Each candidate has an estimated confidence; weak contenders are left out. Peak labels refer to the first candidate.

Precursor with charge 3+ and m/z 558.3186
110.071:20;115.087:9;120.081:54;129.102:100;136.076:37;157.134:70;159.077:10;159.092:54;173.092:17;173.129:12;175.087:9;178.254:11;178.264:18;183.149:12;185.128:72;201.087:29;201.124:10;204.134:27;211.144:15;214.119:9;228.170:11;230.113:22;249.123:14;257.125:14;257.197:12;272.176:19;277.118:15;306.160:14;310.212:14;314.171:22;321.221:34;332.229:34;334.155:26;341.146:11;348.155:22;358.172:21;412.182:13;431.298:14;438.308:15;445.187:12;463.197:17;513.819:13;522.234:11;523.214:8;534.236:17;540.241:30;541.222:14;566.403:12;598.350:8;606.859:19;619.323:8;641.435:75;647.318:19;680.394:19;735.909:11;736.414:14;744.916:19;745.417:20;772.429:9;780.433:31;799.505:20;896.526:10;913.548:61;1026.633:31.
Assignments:
204.134,y(2) +KG
332.229,y(3) +K
431.298,y(4) +V
641.435,y(6) +PL
321.221,y(6)++
799.505,y(8) +GT
913.548,y(9) +N
1026.633,y(10) +I
513.819,y(10)++
606.859,y(11)++ +W
680.394,y(12)++ +F
744.916,y(13)++ +E
780.433,y(14)++ +A
185.128,b(2) +IA
314.171,b(3) +E
647.318,b(5) +FW
896.526,y(9)-NH3
598.350,y(11)-NH3++
735.909,y(13)-H2O++
157.134,a(2)
619.323,a(5)
159.077,int. GT
173.092,int. AE-CO
183.149,int. PL-CO
201.087,int. AE
211.144,int. PL
228.170,int. VK
249.123,int. EF-CO
257.197,int. KK
277.118,int. EF
306.160,int. FW-CO
310.212,int. PLV
334.155,int. FW
348.155,int. AEF
438.308,int. PLVK
445.187,int. EFW-H2O
463.197,int. EFW
534.236,int. AEFW
566.403,int. PLVKK
120.081,imm. F
159.092,imm. W
736.414,y(13)-H2O++ 13C
745.417,y(13)++ 13C
Rank 1: IAEFWINGTPLVKKG
Estimated confidence: confident
Mods: none | Formula: C80H125N19O20 | Monoisotopic mass: 1671.9348 Da | Error: -0.5 ppm | Share of listed intensity explained: 72% | Bond coverage: 11 of 14 | Protein match: Serum amyloid P-component (APCS, P02743) | Observed mass: 1671.934 Da

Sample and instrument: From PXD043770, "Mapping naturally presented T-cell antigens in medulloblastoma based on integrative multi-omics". Organism of origin: Homo sapiens. Recorded for this sample: material: brain tumor tissue; clinical group: medulloblastoma; extract: HLA class II immunoprecipitation (Tü39 and L243). Keep in mind that nobody digested this sample with a protease before measuring it. Setup: Orbitrap Fusion Lumos, HCD.